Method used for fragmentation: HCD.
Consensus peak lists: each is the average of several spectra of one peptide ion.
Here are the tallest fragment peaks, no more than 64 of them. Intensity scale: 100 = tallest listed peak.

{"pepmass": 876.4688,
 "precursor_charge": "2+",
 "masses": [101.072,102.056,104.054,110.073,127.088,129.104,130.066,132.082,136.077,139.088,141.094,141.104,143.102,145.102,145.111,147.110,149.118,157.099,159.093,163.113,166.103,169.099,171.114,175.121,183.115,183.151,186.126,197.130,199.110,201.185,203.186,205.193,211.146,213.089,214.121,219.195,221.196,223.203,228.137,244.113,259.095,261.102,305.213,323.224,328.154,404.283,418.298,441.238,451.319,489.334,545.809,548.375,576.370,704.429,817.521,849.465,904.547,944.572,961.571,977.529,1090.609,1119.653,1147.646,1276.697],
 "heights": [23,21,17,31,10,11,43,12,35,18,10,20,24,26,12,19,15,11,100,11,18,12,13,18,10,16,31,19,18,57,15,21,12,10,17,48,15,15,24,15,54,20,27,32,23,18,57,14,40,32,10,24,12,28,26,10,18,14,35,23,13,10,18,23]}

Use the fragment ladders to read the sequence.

The precursor, m/z 876.4688 with charge state 2+, has neutral mass 1750.923 Da.

The b series goes from the N-terminus, and its starting value is a proton (1.007):
b1 418.298: +417.291 = L/I with the terminal +304.21
b2 489.334: +71.036 = A
b3 576.370: +87.036 = S
b4 704.429: +128.059 = Q
b5 817.521: +113.092 = L/I
b6 904.547: +87.026 = S
b7 961.571: +57.024 = G
b8 1147.646: +186.075 = W
b9 1276.697: +129.051 = E
The last b ion falls 457.22 short of MH+ minus water, which corresponds to an unresolved gap

That gives [+304.2054]-LASQLSGWE(457.22 Da); these steps do not settle the rest. Mass does not tell L from I, so L stands for either.

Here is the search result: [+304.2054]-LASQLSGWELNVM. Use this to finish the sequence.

The gap of 457.22 is LNVM, calculated 457.236.
The whole peptide comes to 1750.923 Da, against 1750.923 measured.

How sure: almost certain
Peak identities: 101.072 imm Q, 102.056 imm E, 104.054 imm M, 159.093 imm W, 305.213 whole tag, 418.298 b1, 489.334 b2, 548.375 a3, 576.370 b3, 704.429 b4, 817.521 b5, 904.547 b6, 961.571 b7, 1119.653 a8, 1147.646 b8, 1276.697 b9